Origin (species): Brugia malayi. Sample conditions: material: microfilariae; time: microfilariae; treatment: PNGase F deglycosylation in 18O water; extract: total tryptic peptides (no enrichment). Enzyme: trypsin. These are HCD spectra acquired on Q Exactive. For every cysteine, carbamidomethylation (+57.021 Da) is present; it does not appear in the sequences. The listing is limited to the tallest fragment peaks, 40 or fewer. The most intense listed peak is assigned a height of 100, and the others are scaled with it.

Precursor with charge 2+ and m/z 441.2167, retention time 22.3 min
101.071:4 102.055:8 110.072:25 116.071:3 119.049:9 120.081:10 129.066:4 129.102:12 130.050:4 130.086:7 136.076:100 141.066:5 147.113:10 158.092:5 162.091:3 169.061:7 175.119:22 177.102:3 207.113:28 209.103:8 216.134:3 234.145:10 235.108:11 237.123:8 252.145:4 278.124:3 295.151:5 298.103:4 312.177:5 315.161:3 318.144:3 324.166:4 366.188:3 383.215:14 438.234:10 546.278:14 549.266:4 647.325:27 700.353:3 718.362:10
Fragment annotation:
175.119: y(1)
312.177: y(2)
383.215: y(3)
546.278: y(4)
647.325: y(5)
324.166: y(5)++
718.362: y(6)
235.108: b(2)
158.092: y(1)-NH3
295.151: y(2)-NH3
366.188: y(3)-NH3
315.161: y(5)-H2O++
700.353: y(6)-H2O
318.144: b(3)-H2O
207.113: a(2)
209.103: int. AH
110.072: imm H
136.076: imm Y
Candidate: YATYAHR (very high)
Mods: none; Molecular formula: C40H56N12O11; Calculated monoisotopic mass: 880.4192 Da; Precursor error: -0.3 ppm; Matched intensity: 68%; Backbone bonds with an ion: 6 of 6; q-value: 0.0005; Residues whose order the peaks leave open: none